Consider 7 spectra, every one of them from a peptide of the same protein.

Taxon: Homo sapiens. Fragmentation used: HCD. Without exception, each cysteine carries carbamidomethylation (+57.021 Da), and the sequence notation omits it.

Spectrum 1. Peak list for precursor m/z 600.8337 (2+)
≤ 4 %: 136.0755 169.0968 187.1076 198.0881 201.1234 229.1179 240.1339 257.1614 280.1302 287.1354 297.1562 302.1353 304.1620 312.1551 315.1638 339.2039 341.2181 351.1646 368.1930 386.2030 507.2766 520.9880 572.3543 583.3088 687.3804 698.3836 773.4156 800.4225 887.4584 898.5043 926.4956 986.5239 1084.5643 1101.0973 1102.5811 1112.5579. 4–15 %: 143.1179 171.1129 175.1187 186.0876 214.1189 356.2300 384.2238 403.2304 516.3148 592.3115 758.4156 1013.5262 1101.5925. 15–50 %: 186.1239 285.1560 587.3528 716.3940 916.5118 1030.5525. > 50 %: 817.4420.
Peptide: VANVTEALVER (prob. 99%)
Annotation: 143.12 = a2 | 171.11 = b2 | 175.12 = y1 | 186.09 = internal-AN | 186.12 = internal-NV-CO | 201.12 = internal-VT | 214.12 = internal-NV | 229.12 = internal-VE | 257.16 = a3 | 285.16 = b3 | 287.14 = y2-NH3 | 297.16 = internal-NVT-H2O | 302.14 = internal-TEA | 304.16 = y2 | 315.16 = internal-NVT | 356.23 = a4 | 384.22 = b4 | 386.20 = y3-NH3 | 403.23 = y3 | 516.31 = y4 | 587.35 = y5 | 698.38 = y6-H2O | 716.39 = y6 | 800.42 = y7-NH3 | 817.44 = y7 | 898.50 = y8-H2O | 916.51 = y8 | 1013.53 = y9-NH3 | 1030.55 = y9 | 1084.56 = y10-NH3 | 1101.59 = y10

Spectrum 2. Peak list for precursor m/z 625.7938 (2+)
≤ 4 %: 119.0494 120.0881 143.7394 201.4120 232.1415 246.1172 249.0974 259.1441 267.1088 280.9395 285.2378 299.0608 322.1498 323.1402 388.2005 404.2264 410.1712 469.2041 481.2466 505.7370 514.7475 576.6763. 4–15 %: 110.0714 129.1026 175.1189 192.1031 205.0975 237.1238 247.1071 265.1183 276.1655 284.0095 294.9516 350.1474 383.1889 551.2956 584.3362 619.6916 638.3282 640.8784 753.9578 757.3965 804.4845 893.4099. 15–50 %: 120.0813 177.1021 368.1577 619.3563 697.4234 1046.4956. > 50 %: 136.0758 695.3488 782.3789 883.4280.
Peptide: GFYTSGSFQTR (prob. 99%)
Annotation: 120.08 = imm(F) | 136.08 = imm(Y) | 175.12 = y1 | 177.10 = a2 | 205.10 = b2 | 237.12 = internal-YT-CO | 247.11 = internal-YT-H2O | 259.14 = y2-NH3 | 265.12 = internal-YT | 276.17 = y2 | 350.15 = b3-H2O | 368.16 = b3 | 404.23 = y3 | 469.20 = b4 | 514.75 = y9-H2O++ | 551.30 = y4 | 638.33 = y5 | 695.35 = y6 | 782.38 = y7 | 883.43 = y8 | 1046.50 = y9

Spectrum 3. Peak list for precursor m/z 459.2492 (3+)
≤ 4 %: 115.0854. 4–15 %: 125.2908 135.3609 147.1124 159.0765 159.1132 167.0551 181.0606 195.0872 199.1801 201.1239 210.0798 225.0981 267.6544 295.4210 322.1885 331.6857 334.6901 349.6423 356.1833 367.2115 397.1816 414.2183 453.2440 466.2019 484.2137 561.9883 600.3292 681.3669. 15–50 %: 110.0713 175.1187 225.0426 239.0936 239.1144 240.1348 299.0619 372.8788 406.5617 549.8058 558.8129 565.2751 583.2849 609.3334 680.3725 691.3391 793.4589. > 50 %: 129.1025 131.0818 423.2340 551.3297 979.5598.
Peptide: SATHSVIEKTFR (prob. 99%)
Annotation: 110.07 = imm(H) | 131.08 = a2 | 159.08 = b2 | 175.12 = y1 | 225.10 = internal-HS | 239.11 = internal-TH | 267.65 = y4-NH3++ | 322.19 = y2 | 331.69 = y5-H2O++ | 372.88 = y9+++ | 397.18 = b4 | 406.56 = y10+++ | 423.23 = y3 | 453.24 = prec-H2O+++ | 466.20 = b5-H2O | 484.21 = b5 | 549.81 = y9-H2O++ | 551.33 = y4 | 558.81 = y9++ | 565.28 = b6-H2O | 583.28 = b6 | 600.33 = y10-H2O++ | 609.33 = y10++ | 680.37 = y5 | 793.46 = y6 | 979.56 = y8

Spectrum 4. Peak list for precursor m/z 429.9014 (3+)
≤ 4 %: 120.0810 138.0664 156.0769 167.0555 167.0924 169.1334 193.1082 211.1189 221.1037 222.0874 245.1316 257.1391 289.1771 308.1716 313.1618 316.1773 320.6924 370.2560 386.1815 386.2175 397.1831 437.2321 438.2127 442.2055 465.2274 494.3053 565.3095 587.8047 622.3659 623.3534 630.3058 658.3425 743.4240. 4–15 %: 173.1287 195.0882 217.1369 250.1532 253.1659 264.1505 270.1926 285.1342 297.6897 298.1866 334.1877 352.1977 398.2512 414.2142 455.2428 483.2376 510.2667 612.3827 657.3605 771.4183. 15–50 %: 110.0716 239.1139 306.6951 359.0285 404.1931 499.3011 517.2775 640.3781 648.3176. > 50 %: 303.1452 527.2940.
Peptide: IRQELMLTHF (prob. 99%)
Annotation: 110.07 = imm(H) | 120.08 = imm(F) | 211.12 = internal-TH-CO | 217.14 = internal-LM-CO | 221.10 = internal-TH-H2O | 239.11 = internal-TH | 245.13 = internal-LM | 253.17 = b2-NH3 | 264.15 = b4++ | 270.19 = b2 | 285.13 = y2-H2O | 303.15 = y2 | 320.69 = b5++ | 334.19 = internal-LTH-H2O | 352.20 = internal-LTH | 370.26 = a3 | 386.18 = y3-H2O | 398.25 = b3 | 404.19 = y3 | 483.24 = internal-MLTH | 499.30 = a4 | 510.27 = b4-NH3 | 517.28 = y4 | 527.29 = b4 | 587.80 = y9++ | 612.38 = a5 | 622.37 = b5-H2O | 623.35 = b5-NH3 | 630.31 = y5-H2O | 640.38 = b5 | 648.32 = y5 | 743.42 = a6 | 771.42 = b6

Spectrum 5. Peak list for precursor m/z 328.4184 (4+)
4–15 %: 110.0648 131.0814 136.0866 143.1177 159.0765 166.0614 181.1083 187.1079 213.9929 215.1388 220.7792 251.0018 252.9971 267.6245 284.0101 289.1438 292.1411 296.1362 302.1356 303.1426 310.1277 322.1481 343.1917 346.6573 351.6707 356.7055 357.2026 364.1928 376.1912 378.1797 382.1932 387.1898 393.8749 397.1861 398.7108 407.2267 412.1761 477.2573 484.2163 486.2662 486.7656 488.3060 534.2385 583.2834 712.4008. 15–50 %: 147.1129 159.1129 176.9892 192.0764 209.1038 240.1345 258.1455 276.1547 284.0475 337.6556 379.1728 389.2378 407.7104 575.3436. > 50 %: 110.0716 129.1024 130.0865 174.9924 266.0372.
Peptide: MAHSATHSVIEK (prob. 99%)
Annotation: 110.07 = imm(H) | 129.10 = y1-H2O | 130.09 = y1-NH3 | 147.11 = y1 | 258.15 = y2-H2O | 276.15 = y2 | 296.14 = internal-AHS | 356.71 = y6++ | 389.24 = y3 | 393.87 = y11+++ | 397.19 = internal-HSAT | 398.71 = y7-NH3++ | 407.23 = y7++ | 412.18 = b8++ | 477.26 = y9-H2O++ | 486.27 = y9++ | 488.31 = y4 | 575.34 = y5 | 712.40 = y6

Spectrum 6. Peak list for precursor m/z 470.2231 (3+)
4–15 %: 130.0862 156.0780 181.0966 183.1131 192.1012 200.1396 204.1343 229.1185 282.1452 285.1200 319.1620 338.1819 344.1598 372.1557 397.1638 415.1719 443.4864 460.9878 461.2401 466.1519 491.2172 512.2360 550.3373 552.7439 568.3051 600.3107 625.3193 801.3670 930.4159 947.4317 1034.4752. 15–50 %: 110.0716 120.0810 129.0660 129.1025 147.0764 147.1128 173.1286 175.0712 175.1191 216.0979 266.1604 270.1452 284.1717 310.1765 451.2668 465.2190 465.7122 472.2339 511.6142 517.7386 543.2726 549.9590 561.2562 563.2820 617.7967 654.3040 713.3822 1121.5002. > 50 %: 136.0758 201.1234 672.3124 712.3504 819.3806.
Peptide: SSLSSQFEAGMHK (prob. 99%)
Annotation: 110.07 = imm(H) | 120.08 = imm(F) | 129.07 = internal-AG | 129.10 = y1-H2O | 130.09 = y1-NH3 | 147.08 = a2 | 147.11 = y1 | 173.13 = internal-SL-CO | 175.07 = b2 | 183.11 = internal-SL-H2O | 201.12 = internal-SL | 216.10 = internal-SQ | 266.16 = y2-H2O | 270.15 = b3-H2O | 284.17 = y2 | 397.16 = internal-AGMH | 465.22 = y8-H2O++ | 465.71 = y8-NH3++ | 472.23 = y4 | 517.74 = y9++ | 543.27 = y5 | 552.74 = y10-NH3++ | 561.26 = y10++ | 617.80 = y11++ | 654.30 = y6-H2O | 672.31 = y6 | 801.37 = y7-H2O | 819.38 = y7 | 930.42 = y8-NH3 | 947.43 = y8 | 1034.48 = y9 | 1121.50 = y10

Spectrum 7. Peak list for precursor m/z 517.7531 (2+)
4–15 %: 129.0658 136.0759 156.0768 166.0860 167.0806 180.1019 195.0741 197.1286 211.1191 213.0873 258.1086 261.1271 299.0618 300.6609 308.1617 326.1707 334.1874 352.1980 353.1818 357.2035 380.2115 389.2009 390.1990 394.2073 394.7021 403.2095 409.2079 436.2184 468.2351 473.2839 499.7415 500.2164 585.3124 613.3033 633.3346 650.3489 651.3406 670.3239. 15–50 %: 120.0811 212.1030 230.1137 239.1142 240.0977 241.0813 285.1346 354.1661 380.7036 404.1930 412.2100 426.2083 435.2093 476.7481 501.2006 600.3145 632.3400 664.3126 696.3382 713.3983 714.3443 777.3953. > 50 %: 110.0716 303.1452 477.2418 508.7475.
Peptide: QELM(ox)LTHF (prob. 99%)
Annotation: 110.07 = imm(H) | 120.08 = imm(F) | 166.09 = y1 | 211.12 = internal-TH-CO | 230.11 = a2 | 239.11 = internal-TH | 240.10 = b2-H2O | 241.08 = b2-NH3 | 258.11 = b2 | 261.13 = internal-LM(ox) | 285.13 = y2-H2O | 303.15 = y2 | 334.19 = internal-LTH-H2O | 352.20 = internal-LTH | 353.18 = b3-H2O | 354.17 = b3-NH3 | 357.20 = y6-CH4SO++ | 389.20 = y6++ | 404.19 = y3 | 426.21 = b7-H2O++ | 435.21 = b7++ | 500.22 = b4-H2O | 501.20 = b4-NH3 | 508.75 = prec-H2O++ | 600.31 = y5-CH4SO | 613.30 = b5-H2O | 664.31 = y5 | 713.40 = y6-CH4SO | 714.34 = b6-H2O | 777.40 = y6

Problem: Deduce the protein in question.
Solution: Putative nuclease HARBI1 (HARBI1, Q96MB7).

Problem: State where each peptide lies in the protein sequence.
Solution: GFYTSGSFQTR (78-88), VANVTEALVER (104-114), SSLSSQFEAGMHK (206-218), MAHSATHSVIEK (251-262), SATHSVIEKTFR (254-265), IRQELMLTHF (339-348), QELMLTHF (341-348).

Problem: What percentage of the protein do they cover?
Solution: They account for 60 of the protein's 349 residues (17%).